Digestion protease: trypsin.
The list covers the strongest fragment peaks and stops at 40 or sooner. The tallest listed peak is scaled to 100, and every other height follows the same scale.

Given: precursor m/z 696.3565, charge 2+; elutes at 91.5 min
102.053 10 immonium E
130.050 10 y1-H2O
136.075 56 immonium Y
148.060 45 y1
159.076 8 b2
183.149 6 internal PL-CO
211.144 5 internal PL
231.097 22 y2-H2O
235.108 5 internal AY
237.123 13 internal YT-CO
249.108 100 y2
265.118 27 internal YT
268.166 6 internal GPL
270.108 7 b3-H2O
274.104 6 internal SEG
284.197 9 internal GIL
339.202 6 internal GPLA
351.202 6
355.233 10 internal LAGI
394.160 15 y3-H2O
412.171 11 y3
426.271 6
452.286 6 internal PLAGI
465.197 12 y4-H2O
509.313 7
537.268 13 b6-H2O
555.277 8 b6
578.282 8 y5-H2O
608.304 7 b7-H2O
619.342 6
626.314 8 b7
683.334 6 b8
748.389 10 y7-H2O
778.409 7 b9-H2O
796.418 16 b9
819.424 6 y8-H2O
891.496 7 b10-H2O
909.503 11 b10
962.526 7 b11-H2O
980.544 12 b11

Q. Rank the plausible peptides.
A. ASEGPLAGILAYTE
Certainty: high, 99%

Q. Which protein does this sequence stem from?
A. Glyceraldehyde-3-phosphate dehydrogenase (GPD, Q8WZN0), residues 264 to 277.